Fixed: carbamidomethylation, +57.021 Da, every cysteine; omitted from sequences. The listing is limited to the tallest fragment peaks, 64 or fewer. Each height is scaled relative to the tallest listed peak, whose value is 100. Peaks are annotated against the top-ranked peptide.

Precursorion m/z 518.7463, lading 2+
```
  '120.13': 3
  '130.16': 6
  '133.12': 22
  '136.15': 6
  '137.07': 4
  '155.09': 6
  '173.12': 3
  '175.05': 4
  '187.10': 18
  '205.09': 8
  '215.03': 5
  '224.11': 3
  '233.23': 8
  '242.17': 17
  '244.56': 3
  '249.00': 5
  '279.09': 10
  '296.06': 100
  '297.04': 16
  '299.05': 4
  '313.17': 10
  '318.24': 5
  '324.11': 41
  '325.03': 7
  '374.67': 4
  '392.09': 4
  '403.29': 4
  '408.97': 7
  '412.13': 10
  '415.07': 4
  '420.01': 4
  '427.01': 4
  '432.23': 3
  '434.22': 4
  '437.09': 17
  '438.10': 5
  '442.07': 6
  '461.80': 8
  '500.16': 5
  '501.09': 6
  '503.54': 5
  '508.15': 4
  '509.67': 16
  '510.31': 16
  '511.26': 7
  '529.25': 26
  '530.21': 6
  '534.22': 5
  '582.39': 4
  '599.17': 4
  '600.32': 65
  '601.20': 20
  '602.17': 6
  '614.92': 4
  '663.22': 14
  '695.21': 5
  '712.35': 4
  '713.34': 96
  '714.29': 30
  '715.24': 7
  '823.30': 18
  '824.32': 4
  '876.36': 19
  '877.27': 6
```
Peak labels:
y1 +K[Label:13C(6)15N(2)]	155.09
y2 +S	242.17
y3 +A	313.17
y5 +SE	529.25
y6 +A	600.32
y7 +L	713.34
y8 +Y	876.36
b2 +CY	324.11
b3 +L	437.09
b4 +A	508.15
y2-H2O	224.11
a1	133.12
a2	296.06
parent-H2O++	509.67
Imm-Y	136.15
b3 isotope	438.10
y5 isotope	530.21
y6 isotope	601.20
y7 isotope	714.29
y8 isotope	877.27
Matches:
#1 CYLASEASK[Label:13C(6)15N(2)] 99%
Modifications: a heavy SILAC label on K9; Molecular formula: C37[13C]6H69N9[15N]2O16S; Calculated mass: 1035.4786 Da; Matched intensity: 64%; Bond coverage: 7 of 8; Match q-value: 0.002

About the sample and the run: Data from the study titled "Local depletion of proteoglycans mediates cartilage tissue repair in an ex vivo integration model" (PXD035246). The sample is from Sus scrofa domesticus. Recorded for this sample: material: articular cartilage explant; medium: SILAC DMEM with 10% dialyzed FBS, heavy arginine and lysine. Enzyme: trypsin. Acquisition: HCD on Orbitrap Fusion Lumos. The fragment scans are low resolution (about ±0.5 m/z).